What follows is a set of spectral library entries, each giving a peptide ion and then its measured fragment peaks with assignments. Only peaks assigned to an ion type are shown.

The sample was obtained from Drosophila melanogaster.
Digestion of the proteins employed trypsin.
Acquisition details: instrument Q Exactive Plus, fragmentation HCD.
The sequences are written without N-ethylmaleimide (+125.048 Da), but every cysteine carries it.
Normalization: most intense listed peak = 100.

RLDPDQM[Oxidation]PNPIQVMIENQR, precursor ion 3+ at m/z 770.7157
```
175.119 ... 5 [y1]
183.149 ... 26 [int. PI-28]
184.108 ... 7 [b3-18^2]
200.140 ... 2 [int. QV-28]
211.144 ... 5 [int. PI]
212.103 ... 30 [int. PN]
213.087 ... 2 [int. DP]
228.135 ... 2 [int. QV]
270.193 ... 3 [b2]
303.178 ... 3 [y2]
309.156 ... 3 [int. PNP]
339.203 ... 15 [int. PIQ]
341.146 ... 2 [int. PDQ]
359.138 ... 3 [int. M[Oxidation]PN]
363.183 ... 6 [b6^2]
385.220 ... 25 [b3]
400.195 ... 2 [y3-17]
417.221 ... 11 [y3]
422.240 ... 2 [int. PNPI]
427.694 ... 2 [b7-18^2]
436.700 ... 23 [b7^2]
438.271 ... 2 [int. PIQV]
482.273 ... 2 [b4]
488.181 ... 2 [int. PDQM[Oxidation]]
500.256 ... 5 [y8-18^2]
509.261 ... 2 [y8^2]
528.253 ... 5 [y4-18]
533.240 ... 2 [b9-18^2]
533.736 ... 3 [b9-17^2]
542.248 ... 26 [b9^2]
546.264 ... 20 [y4]
550.300 ... 2 [int. PNPIQ]
581.769 ... 1 [b10-18^2]
582.263 ... 3 [b10-17^2]
590.774 ... 16 [b10^2]
597.300 ... 12 [b5]
605.816 ... 3 [y10-17^2]
614.329 ... 10 [y10^2]
638.802 ... 6 [b11-17^2]
647.317 ... 8 [b11^2]
659.347 ... 26 [y5]
699.278 ... 3 [int. PDQM[Oxidation]PN]
702.831 ... 4 [b12-17^2]
711.346 ... 10 [b12^2]
719.877 ... 6 [y12^2]
725.358 ... 23 [b6]
749.382 ... 4 [p-64^3]
760.879 ... 10 [b13^2]
773.368 ... 2 [y6-17]
790.388 ... 46 [y6]
808.395 ... 6 [b7-64]
854.382 ... 2 [b7-18]
872.393 ... 60 [b7]
889.456 ... 41 [y7]
999.504 ... 4 [y8-18]
1000.492 ... 8 [y8-17]
1017.515 ... 100 [y8]
1055.498 ... 3 [a9]
1065.473 ... 1 [b9-18]
1066.466 ... 3 [b9-17]
1083.489 ... 54 [b9]
1130.598 ... 6 [y9]
1210.619 ... 2 [y10-17]
1227.651 ... 37 [y10]
1265.629 ... 2 [a11]
1293.628 ... 9 [b11]
1341.696 ... 2 [y11]
1438.749 ... 6 [y12]
```
ID confidence: very strong